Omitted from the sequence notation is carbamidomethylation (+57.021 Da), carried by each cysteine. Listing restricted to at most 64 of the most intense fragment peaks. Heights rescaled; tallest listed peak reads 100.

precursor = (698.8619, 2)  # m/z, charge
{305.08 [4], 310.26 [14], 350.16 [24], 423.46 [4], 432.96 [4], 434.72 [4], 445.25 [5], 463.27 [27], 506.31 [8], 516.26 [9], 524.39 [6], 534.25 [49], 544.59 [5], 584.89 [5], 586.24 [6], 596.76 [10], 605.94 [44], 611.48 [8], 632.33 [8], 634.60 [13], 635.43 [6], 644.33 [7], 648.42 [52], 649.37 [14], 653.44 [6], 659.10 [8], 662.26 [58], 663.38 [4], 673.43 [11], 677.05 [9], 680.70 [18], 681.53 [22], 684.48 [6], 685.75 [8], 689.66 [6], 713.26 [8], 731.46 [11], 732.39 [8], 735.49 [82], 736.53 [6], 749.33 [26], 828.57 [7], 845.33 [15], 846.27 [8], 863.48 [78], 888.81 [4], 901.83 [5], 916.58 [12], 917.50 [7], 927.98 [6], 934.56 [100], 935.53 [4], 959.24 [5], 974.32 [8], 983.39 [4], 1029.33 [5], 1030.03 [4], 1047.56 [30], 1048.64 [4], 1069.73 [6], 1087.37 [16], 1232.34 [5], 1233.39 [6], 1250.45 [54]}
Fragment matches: 934.56 -> y8 | 735.49 -> y6 | 863.48 -> y7 | 662.26 -> b6 | 1250.45 -> b11 | 648.42 -> y5 | 534.25 -> b5 | 605.94 -> y10^2 | 1047.56 -> y9 | 463.27 -> b4 | 749.33 -> b7 | 350.16 -> b3 | 310.26 -> y2 | 649.37 -> y5 isotope | 916.58 -> y8-H2O | 731.46 -> b7-H2O | 516.26 -> b5-H2O | 974.32 -> b9 | 506.31 -> a5 | 644.33 -> b6-H2O | 736.53 -> y6 isotope | 524.39 -> y9^2 | 445.25 -> b4-H2O | 935.53 -> y8 isotope | 663.38 -> b6 isotope | 1048.64 -> y9 isotope
Candidate: DAYLAQSPQLYK, 0.99
PTMs: none
Error: +4.2 ppm
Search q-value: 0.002
Species: Trypanosoma brucei
Precursor neutral mass: 1395.709 Da
Stretches of unproven order: D1-A2, P8-Q9

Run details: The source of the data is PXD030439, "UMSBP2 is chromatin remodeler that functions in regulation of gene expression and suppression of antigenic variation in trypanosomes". Sampled organism(s): Trypanosoma brucei. Digestion protease: trypsin. MS instrument: LTQ Orbitrap | fragmentation: CID. Fragment masses are of low resolution, good to about 0.5 m/z.